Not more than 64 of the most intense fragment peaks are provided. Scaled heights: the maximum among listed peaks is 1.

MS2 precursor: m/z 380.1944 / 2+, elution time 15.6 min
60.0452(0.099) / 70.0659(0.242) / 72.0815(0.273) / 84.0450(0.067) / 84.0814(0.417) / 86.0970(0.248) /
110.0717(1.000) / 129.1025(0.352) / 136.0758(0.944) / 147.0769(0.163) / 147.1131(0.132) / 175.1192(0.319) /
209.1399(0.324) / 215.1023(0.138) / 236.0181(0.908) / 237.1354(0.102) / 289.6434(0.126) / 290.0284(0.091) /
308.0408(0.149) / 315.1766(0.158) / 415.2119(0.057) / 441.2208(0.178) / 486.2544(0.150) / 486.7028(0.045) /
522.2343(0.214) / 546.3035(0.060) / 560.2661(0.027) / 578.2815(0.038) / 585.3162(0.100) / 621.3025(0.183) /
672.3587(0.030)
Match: SSVAHMK
Est. probability: 99%
Competing matches: none in contention
Elemental formula: C31H54N10O10S; Error: -0.3 ppm; Share of listed intensity explained: 38%; Backbone bonds with an ion: 5 of 6; Order not fixed by the main ion series: H5-M6
Peak identities: a1 (60.0452); immonium V (72.0815); immonium K-NH3 (84.0814); immonium H (110.0717); y1-H2O (129.1025); a2 (147.0769); y1 (147.1131); y3 (415.2119); y4 (486.2544); y5 (585.3162); y6 (672.3587)

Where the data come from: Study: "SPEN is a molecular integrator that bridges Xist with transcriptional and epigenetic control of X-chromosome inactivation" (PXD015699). Organism of origin: Mus musculus. Sample conditions: material: nuclear extract; extract: GFP-trap immunoprecipitate. Cleavage enzyme: trypsin. Fragmentation by HCD; spectra measured on Q Exactive HF-X.